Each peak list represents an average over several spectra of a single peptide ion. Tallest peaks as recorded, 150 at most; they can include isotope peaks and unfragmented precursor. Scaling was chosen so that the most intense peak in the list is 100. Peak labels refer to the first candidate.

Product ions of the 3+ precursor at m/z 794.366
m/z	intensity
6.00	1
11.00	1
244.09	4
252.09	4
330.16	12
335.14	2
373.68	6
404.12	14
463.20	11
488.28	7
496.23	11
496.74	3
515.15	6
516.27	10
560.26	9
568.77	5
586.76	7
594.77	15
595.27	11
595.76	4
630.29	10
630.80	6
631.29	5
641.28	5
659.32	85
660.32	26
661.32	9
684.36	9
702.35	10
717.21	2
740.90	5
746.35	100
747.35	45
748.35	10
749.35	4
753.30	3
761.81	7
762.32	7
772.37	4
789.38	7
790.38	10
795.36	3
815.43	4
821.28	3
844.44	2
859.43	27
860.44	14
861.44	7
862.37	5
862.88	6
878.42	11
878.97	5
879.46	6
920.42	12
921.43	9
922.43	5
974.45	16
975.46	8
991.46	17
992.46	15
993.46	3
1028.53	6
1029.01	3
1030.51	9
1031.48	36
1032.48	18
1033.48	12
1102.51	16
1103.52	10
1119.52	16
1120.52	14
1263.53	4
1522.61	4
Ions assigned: 244.09 (int. AGD), 330.16 (y5²⁺), 335.14 (y2), 373.68 (y6²⁺), 404.12 (int. C[Carbamidomethyl]AGD), 463.20 (y3), 488.28 (a5), 516.27 (b5), 659.32 (y5), 660.32 (y5 M+1), 661.32 (y5 M+2), 702.35 (b6), 746.35 (y6), 747.35 (y6 M+1), 748.35 (y6 M+2), 749.35 (y6 M+3), 789.38 (b7), 859.43 (y7), 860.44 (y7 M+1), 861.44 (y7 M+2), 920.42 (b8), 921.43 (b8 M+1), 922.43 (b8 M+2), 974.45 (y8), 975.46 (y8 M+1), 991.46 (b9), 992.46 (b9 M+1), 993.46 (b9 M+2), 1031.48 (y9), 1032.48 (y9 M+1), 1033.48 (y9 M+2), 1102.51 (y10), 1103.52 (y10 M+1), 1119.52 (b10), 1120.52 (b10 M+1), 1522.61 (b14)
Best match: FPTGIWSMAQC[Carbamidomethyl]AGDISPVQC[Carbamidomethyl]R [99%]
Mods: carbamidomethylation on C11 and carbamidomethylation on C20
Elemental formula: C102H157N29O31S3
Matched intensity: 74%
Bonds covered: 14 of 20

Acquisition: Sample origin: Zea mays. The technique used to fragment the peptides was CID.